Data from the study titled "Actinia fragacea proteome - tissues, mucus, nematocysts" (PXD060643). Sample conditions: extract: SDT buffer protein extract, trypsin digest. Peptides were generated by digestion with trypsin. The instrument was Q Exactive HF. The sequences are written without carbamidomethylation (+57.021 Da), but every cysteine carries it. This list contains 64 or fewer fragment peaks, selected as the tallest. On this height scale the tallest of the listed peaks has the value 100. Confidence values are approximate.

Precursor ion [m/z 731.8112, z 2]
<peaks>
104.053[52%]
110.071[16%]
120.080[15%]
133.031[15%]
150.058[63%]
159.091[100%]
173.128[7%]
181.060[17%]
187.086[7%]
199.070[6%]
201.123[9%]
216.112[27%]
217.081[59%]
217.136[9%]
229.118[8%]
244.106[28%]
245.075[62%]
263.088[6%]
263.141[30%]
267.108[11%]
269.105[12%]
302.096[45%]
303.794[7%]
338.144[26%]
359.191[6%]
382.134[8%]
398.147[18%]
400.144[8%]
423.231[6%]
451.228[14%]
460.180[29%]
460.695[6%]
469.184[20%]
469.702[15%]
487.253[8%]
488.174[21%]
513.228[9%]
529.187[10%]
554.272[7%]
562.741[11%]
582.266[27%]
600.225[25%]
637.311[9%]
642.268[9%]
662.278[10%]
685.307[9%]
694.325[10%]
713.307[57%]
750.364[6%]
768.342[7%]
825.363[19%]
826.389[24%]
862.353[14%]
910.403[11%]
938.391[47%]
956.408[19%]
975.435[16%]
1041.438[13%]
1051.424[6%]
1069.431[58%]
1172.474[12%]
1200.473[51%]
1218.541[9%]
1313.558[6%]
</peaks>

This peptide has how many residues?
Number of residues: 12.

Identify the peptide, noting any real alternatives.
DEGWLAEHMMIM 0.99

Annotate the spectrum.
159.091,Imm-W
150.058,y1
245.075,b2
217.081,a2
1069.431,b9
104.053,Imm-M
1200.473,b10
938.391,b8
302.096,b3
263.141,y2
460.180,a4
244.106,internal GW
216.112,internal GW-CO
338.144,internal AEH
488.174,b4
469.184,internal AEHM
398.147,internal EHM
975.435,y8
110.071,Imm-H
469.702,b8++
451.228,internal LAEH
862.353,y7
1041.438,a9
1172.474,a10
269.105,internal HM
910.403,a8
267.108,internal EH
662.278,y5
529.187,internal EHMM
1218.541,y10
513.228,internal HMMI
400.144,internal HMM
1313.558,b11
460.695,b8-H2O++
1051.424,b9-H2O
263.088,internal MM

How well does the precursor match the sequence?
Using the theoretical m/z of 731.8118, one obtains an error of -0.8 ppm.

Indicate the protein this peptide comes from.
phosphoenolpyruvate carboxykinase (GTP) (LOC116303070, A0A6P8IMW7, Actinia tenebrosa), residues 280 to 291.